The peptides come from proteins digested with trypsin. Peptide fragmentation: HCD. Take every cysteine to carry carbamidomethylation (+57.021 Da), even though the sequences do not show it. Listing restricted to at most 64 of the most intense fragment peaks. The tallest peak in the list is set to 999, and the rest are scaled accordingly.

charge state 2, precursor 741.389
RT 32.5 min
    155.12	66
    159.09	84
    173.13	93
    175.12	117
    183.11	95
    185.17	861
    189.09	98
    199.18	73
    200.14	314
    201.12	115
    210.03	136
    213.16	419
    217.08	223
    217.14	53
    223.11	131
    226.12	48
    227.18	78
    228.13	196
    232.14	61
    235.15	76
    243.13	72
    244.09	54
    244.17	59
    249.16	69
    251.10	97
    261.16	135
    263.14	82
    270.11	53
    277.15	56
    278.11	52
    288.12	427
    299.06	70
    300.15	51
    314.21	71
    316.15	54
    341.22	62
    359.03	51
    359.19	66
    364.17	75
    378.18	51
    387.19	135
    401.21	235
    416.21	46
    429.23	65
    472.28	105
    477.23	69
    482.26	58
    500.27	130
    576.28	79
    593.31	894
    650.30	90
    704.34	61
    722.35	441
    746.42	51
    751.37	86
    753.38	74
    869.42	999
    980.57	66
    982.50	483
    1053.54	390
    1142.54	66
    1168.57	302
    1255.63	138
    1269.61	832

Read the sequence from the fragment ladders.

Neutral precursor mass: 1480.763 Da, from m/z 741.389 at charge 2+.

y series read C-terminus first; origin at water plus a proton (19.018):
y1 175.12: +156.10 = R
y2 232.14: +57.02 = G
y? 593.31: +361.17 = an unassigned stretch
y? 722.35: +129.04 = E
y? 869.42: +147.07 = F
y? 982.50: +113.08 = L/I
y? 1053.54: +71.04 = A
y? 1168.57: +115.03 = D
y? 1269.61: +101.04 = T
MH+ exceeds the last y ion by 212.16, corresponding to a gap (could be L/I + V, in either order)

b-ion ladder, read starting at the N-terminus, from a single proton (1.007):
b2 213.16: +212.15 = a gap (could be L/I + V, in either order)
b3 314.21: +101.05 = T
b4 429.23: +115.02 = D
b5 500.27: +71.04 = A

Sequence with mass gaps: <212.15>TDALFE<361.17>GR. Each L may be isoleucine.

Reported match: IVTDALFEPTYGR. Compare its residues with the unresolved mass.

212.15: IV, 212.152 by calculation
361.17: PTY, 361.164 by calculation
The whole peptide comes to 1480.756 Da, against 1480.763 measured.

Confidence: confident
Interpreted peaks: 173.13 is internal VT-CO, 175.12 is y(1), 183.11 is internal VT-H2O, 185.17 is a(2), 189.09 is internal TD-CO, 201.12 is internal VT, 213.16 is b(2), 217.08 is internal TD, 232.14 is y(2), 261.16 is internal LF, 270.11 is internal TDA-H2O, 288.12 is internal TDA, 300.15 is internal DAL, 314.21 is b(3), 316.15 is internal VTD, 378.18 is y(3)-NH3, 387.19 is internal VTDA, 401.21 is internal TDAL, 429.23 is b(4), 472.28 is a(5), 482.26 is b(5)-H2O, 500.27 is b(5), 576.28 is y(5)-NH3, 593.31 is y(5), 704.34 is y(6)-H2O, 722.35 is y(6), 869.42 is y(7), 982.50 is y(8), 1053.54 is y(9), 1168.57 is y(10), 1269.61 is y(11)